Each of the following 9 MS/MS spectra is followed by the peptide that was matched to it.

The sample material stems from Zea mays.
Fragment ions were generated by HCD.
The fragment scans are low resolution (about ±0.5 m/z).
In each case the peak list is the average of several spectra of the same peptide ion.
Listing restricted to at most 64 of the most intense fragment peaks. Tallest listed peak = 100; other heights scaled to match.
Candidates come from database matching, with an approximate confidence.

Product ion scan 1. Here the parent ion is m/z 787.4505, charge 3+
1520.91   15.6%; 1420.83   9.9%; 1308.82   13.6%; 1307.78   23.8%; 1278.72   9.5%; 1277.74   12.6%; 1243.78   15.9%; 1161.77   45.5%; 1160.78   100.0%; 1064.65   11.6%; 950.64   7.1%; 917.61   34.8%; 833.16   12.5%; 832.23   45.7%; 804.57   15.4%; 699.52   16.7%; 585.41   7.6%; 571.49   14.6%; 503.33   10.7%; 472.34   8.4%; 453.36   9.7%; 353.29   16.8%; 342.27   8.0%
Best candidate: LLGTVTIAAGGVM[Oxidation]PNIHQTLLPK
Confidence: very likely, 90%
Modifications: oxidation on M13
Monoisotopic mass: 2359.3297 Da
Share of listed intensity explained: 63%
Fragment ions:
m/z 1160.78: y10+
m/z 832.23: y16++
m/z 1161.77: y10+ iso1
m/z 1307.78: y11+
m/z 699.52: y6+
m/z 1520.91: y14+
m/z 571.49: y5+
m/z 1308.82: y11+ iso1
m/z 453.36: y4-NH3+
m/z 585.41: b6+

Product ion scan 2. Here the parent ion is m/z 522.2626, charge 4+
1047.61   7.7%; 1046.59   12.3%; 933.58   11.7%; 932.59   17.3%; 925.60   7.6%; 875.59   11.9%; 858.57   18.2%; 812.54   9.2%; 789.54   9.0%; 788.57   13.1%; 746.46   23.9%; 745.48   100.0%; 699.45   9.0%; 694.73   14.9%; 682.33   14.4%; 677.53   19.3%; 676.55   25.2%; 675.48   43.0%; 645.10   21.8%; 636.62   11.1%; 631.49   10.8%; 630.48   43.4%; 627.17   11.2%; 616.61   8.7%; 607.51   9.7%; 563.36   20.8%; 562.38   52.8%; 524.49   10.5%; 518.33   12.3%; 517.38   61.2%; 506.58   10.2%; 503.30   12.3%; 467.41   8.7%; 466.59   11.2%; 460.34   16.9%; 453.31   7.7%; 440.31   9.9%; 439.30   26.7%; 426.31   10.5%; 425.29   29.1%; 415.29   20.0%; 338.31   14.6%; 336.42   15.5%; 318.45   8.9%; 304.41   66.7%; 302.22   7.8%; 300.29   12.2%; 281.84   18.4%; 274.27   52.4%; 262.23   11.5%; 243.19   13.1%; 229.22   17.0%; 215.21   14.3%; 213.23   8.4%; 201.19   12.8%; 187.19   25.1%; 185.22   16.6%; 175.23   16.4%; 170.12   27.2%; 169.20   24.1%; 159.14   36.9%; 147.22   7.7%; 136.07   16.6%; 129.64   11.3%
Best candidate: M[Oxidation]AFHPVVGGGANGSIIHYSR
Confidence: near certain, 99%
Modifications: oxidation on M1
Monoisotopic mass: 2085.0214 Da
Share of listed intensity explained: 33%
Fragment ions:
m/z 562.38: y4+
m/z 675.48: y5+
m/z 425.29: y3+
m/z 645.10: y13++
m/z 563.36: y4+ iso1
m/z 281.84: y4++
m/z 858.57: y7-NH3+
m/z 932.59: y8+
m/z 136.07: imm Y
m/z 175.23: y1+
m/z 694.73: y14++
m/z 338.31: a3+ or y5++
m/z 788.57: y6+
m/z 201.19: b2-H2O+
m/z 1046.59: y9+
m/z 503.30: b4+
m/z 875.59: y7+
m/z 933.58: y8+ iso1
m/z 262.23: y2+
m/z 426.31: y3+ iso1
m/z 699.45: b6+
m/z 616.61: y12++
m/z 213.23: y3++
m/z 1047.61: y9+ iso1
m/z 925.60: y18-H2O++

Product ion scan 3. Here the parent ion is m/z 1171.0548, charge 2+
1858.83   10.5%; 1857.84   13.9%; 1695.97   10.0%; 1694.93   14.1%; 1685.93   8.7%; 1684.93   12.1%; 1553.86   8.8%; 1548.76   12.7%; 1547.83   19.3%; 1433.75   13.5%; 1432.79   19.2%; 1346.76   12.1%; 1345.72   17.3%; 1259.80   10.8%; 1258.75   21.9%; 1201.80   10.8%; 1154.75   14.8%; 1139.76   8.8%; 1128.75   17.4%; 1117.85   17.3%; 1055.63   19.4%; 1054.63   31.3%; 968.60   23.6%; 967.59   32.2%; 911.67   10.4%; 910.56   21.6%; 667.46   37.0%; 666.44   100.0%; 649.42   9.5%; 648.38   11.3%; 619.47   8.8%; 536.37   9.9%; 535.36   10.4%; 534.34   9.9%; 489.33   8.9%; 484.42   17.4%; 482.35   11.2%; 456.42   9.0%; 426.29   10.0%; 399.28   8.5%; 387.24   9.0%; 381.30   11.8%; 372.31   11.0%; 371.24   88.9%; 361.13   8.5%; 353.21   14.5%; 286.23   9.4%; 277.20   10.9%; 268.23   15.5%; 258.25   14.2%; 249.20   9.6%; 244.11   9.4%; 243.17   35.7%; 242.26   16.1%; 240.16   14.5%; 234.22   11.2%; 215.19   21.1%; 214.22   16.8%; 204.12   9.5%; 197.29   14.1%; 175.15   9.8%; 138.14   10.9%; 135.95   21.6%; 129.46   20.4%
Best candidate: LEQIYFDSSGFSGPFPSTFSK
Confidence: near certain, 99%
Modifications: none
Monoisotopic mass: 2340.0950 Da
Share of listed intensity explained: 62%
Fragment ions:
m/z 666.44: y6+
m/z 371.24: b3+
m/z 667.46: y6+ iso1
m/z 243.17: b2+
m/z 967.59: y9+
m/z 1054.63: y10+
m/z 1258.75: y12+
m/z 910.56: y8+
m/z 215.19: a2+
m/z 1547.83: y15+
m/z 1432.79: y14+
m/z 484.42: b4+
m/z 1345.72: y13+
m/z 353.21: b3-H2O+
m/z 1694.93: y16+
m/z 1857.84: y17+
m/z 1433.75: y14+ iso1
m/z 1548.76: y15+ iso1
m/z 1346.76: y13+ iso1
m/z 381.30: y3+
m/z 648.38: y6-H2O+
m/z 482.35: y4+
m/z 234.22: y2+
m/z 372.31: b3+ iso1
m/z 1259.80: y12+ iso1
m/z 1201.80: y11+
m/z 1858.83: y17+ iso1
m/z 911.67: y8+ iso1
m/z 1695.97: y16+ iso1
m/z 456.42: a4+
m/z 619.47: a5+

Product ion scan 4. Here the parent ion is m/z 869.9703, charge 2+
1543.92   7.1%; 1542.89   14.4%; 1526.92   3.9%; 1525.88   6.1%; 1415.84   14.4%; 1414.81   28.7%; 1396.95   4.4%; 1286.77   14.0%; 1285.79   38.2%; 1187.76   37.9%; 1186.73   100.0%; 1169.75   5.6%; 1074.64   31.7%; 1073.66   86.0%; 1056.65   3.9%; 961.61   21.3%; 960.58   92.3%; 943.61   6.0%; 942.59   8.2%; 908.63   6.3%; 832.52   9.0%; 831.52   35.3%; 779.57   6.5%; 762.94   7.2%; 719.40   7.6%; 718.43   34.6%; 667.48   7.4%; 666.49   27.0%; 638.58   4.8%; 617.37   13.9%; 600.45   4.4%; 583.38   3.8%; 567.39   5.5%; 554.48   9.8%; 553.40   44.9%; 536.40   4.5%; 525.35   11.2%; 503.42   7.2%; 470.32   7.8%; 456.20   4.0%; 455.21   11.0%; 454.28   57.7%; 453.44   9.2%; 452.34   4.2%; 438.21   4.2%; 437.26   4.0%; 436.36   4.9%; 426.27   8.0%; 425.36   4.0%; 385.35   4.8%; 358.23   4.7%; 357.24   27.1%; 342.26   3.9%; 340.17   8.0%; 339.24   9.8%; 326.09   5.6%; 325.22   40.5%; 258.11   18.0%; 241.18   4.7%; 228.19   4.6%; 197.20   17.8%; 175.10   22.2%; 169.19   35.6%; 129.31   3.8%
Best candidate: PVQEVLIELTNGGVDR
Confidence: near certain, 99%
Modifications: none
Monoisotopic mass: 1737.9261 Da
Share of listed intensity explained: 87%
Protein: Alcohol dehydrogenase 2 (ADH2, P04707)
Location: 252-267
Protein's organism: Zea mays
Fragment ions:
m/z 1186.73: y11+
m/z 960.58: y9+
m/z 1073.66: y10+
m/z 454.28: b4+
m/z 553.40: b5+
m/z 325.22: b3+
m/z 1285.79: y12+
m/z 1187.76: y11+ iso1
m/z 169.19: a2+
m/z 831.52: y8+
m/z 718.43: y7+
m/z 1074.64: y10+ iso1
m/z 1414.81: y13+
m/z 666.49: b6+
m/z 175.10: y1+
m/z 961.61: y9+ iso1
m/z 197.20: b2+
m/z 1542.89: y14+
m/z 1415.84: y13+ iso1
m/z 1286.77: y12+ iso1
m/z 617.37: y6+
m/z 525.35: a5+
m/z 455.21: b4+ iso1
m/z 554.48: b5+ iso1
m/z 832.52: y8+ iso1
m/z 942.59: y9-H2O+
m/z 426.27: a4+
m/z 719.40: y7+ iso1
m/z 667.48: b6+ iso1
m/z 503.42: y5+
m/z 762.94: y14-H2O++
m/z 1543.92: y14+ iso1
m/z 779.57: b7+
m/z 908.63: b8+
m/z 1525.88: y14-NH3+
m/z 1169.75: y11-NH3+
m/z 436.36: b4-H2O+
m/z 638.58: a6+
m/z 536.40: b5-NH3+
m/z 1396.95: y13-H2O+
m/z 600.45: y6-NH3+
m/z 1526.92: y14-NH3+ iso1
m/z 1056.65: y10-NH3+

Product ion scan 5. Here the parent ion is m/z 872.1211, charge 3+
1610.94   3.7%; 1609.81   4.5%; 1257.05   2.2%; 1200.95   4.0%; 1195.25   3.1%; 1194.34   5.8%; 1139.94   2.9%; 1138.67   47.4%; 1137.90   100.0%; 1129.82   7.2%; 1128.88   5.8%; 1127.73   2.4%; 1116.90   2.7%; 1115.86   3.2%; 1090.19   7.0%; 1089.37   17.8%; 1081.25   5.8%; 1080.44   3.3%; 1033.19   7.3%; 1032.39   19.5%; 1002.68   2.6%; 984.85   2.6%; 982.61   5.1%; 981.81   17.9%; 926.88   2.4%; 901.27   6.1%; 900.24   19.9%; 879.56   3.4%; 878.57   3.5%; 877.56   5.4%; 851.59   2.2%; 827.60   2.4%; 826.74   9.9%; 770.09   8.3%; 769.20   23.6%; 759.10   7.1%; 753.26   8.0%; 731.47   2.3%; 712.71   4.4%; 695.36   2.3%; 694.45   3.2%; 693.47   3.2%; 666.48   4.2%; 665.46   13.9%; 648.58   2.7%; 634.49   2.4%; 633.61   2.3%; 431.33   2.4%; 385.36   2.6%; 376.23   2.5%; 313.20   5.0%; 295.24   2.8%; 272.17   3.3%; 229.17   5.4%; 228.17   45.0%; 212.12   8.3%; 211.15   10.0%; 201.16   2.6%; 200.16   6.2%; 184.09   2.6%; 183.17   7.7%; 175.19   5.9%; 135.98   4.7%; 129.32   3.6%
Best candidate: LNIPNTYFDLQYVRPDFVMLR
Confidence: near certain, 99%
Modifications: none
Monoisotopic mass: 2613.3414 Da
Share of listed intensity explained: 59%
Fragment ions:
m/z 1137.90: y18++
m/z 228.17: b2+
m/z 769.20: y12++
m/z 900.24: y14++
m/z 1032.39: y16++
m/z 981.81: y15++
m/z 1089.37: y17++
m/z 665.46: y5+
m/z 211.15: b2-NH3+
m/z 826.74: y13++
m/z 200.16: a2+
m/z 175.19: y1+
m/z 1194.34: y19++
m/z 877.56: y7+
m/z 313.20: a3+
m/z 135.98: imm Y
m/z 712.71: y11++
m/z 666.48: y5+ iso1
m/z 878.57: y7+ iso1

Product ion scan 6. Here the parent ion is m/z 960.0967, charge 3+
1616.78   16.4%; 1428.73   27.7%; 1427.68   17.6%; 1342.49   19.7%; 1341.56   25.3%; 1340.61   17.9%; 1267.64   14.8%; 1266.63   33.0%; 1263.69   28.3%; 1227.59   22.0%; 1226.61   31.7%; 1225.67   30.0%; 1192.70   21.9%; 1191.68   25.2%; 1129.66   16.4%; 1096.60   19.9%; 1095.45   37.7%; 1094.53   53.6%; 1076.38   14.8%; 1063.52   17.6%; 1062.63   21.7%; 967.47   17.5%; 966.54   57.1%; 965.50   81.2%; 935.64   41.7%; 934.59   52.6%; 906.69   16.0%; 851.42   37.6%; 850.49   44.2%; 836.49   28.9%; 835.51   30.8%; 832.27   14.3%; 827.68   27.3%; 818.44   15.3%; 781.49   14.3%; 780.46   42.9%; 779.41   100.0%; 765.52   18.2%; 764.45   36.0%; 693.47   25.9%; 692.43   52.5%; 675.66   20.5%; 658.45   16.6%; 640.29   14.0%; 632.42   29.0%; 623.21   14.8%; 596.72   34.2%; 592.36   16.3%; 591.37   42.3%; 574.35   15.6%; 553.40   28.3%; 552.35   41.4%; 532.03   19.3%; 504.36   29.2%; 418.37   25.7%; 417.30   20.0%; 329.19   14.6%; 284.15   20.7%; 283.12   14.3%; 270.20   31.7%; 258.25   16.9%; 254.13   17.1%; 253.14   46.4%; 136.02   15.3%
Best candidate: LRPGQPDAVQ[Deamidated]EASTSDMEDASTSSGGQR
Confidence: very likely, 95%
Modifications: deamidation on Q10
Monoisotopic mass: 2877.2683 Da
Share of listed intensity explained: 58%
Fragment ions:
m/z 779.41: y8+
m/z 965.50: y10+
m/z 966.54: y10+ iso1
m/z 1094.53: y11+
m/z 934.59: b9+
m/z 692.43: y7+
m/z 850.49: y9+
m/z 780.46: y8+ iso1
m/z 591.37: y6+
m/z 552.35: b5+
m/z 1095.45: y11+ iso1
m/z 764.45: b7+
m/z 596.72: b11++
m/z 270.20: b2+
m/z 835.51: b8+
m/z 1225.67: y12+
m/z 504.36: y5+
m/z 632.42: b6-NH3+ or b12++
m/z 1263.69: b12+
m/z 827.68: b16++
m/z 693.47: y7+ iso1
m/z 418.37: b8++
m/z 417.30: y4+
m/z 765.52: b7+ iso1
m/z 1340.61: y13+
m/z 1427.68: y14+
m/z 592.36: y6+ iso1
m/z 574.35: y6-NH3+
m/z 818.44: b8-NH3+ or b16-H2O++

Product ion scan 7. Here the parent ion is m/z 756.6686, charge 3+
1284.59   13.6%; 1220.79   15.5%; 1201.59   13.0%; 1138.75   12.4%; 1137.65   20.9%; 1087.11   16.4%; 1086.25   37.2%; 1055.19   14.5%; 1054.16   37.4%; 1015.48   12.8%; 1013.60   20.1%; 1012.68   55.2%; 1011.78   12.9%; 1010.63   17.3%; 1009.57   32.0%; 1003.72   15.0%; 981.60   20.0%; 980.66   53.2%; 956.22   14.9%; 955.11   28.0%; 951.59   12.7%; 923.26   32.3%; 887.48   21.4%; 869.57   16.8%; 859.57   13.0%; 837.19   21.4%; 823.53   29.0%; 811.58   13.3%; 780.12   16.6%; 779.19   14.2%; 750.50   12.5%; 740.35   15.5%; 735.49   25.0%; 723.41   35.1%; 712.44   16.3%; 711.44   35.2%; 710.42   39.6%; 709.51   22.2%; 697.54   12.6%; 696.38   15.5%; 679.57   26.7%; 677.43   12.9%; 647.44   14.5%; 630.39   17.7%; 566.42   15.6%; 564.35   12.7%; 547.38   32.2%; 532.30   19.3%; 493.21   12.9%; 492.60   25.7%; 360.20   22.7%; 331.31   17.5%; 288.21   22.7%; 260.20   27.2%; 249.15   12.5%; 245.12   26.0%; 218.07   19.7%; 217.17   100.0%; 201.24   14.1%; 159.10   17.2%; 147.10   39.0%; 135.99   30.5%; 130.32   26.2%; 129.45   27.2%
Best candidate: PFDGDDAEHM[Oxidation]QWIYSEALK
Confidence: near certain, 99%
Modifications: oxidation on M10
Monoisotopic mass: 2266.9841 Da
Share of listed intensity explained: 50%
Fragment ions:
m/z 217.17: a2+
m/z 1012.68: y17++
m/z 710.42: y6+
m/z 147.10: y1+
m/z 1086.25: y18++
m/z 723.41: b12++
m/z 547.38: y5+
m/z 1009.57: y8+
m/z 135.99: imm Y
m/z 823.53: y7+
m/z 955.11: y16++
m/z 260.20: y2+
m/z 245.12: b2+
m/z 492.60: b9++
m/z 360.20: b3+
m/z 1137.65: y9+
m/z 532.30: b5+
m/z 630.39: b11++
m/z 331.31: y3+
m/z 1010.63: y8+ iso1
m/z 159.10: imm W
m/z 780.12: b13++
m/z 566.42: b10++
m/z 1284.59: y10+
m/z 811.58: y13++
m/z 1138.75: y9+ iso1

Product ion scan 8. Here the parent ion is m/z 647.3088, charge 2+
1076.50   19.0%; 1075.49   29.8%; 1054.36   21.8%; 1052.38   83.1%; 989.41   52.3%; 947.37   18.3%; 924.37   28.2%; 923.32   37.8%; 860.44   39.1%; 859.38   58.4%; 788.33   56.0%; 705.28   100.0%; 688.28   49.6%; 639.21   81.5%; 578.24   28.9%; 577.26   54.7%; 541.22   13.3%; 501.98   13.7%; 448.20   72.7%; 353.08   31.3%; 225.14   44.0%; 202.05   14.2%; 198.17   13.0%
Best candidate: QIEAM[Oxidation]QETTAR
Confidence: near certain, 99%
Modifications: oxidation on M5
Monoisotopic mass: 1292.6031 Da
Share of listed intensity explained: 63%
Fragment ions:
m/z 705.28: y6+
m/z 1052.38: y9+
m/z 639.21: precursor-NH3++
m/z 448.20: y4+
m/z 577.26: y5+
m/z 688.28: y6-NH3+
m/z 225.14: b2-NH3+
m/z 923.32: y8+
m/z 353.08: b3-H2O+ or y6++
m/z 924.37: y8+ iso1
m/z 947.37: b8+

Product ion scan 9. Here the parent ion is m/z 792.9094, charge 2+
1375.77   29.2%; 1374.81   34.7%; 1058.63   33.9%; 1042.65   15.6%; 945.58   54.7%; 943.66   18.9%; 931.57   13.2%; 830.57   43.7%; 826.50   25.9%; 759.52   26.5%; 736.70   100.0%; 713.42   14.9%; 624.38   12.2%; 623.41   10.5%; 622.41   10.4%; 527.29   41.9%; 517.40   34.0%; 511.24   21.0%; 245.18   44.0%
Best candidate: LPSDNLDALESSVPK
Confidence: near certain, 99%
Modifications: none
Monoisotopic mass: 1583.8043 Da
Share of listed intensity explained: 76%
Fragment ions:
m/z 736.70: y14++
m/z 945.58: y9+
m/z 830.57: y8+
m/z 527.29: b5+
m/z 1374.81: y13+
m/z 517.40: y5+
m/z 1058.63: y10+
m/z 1375.77: y13+ iso1
m/z 759.52: y7+
m/z 826.50: b8+
m/z 623.41: b6-NH3+
m/z 622.41: b6-H2O+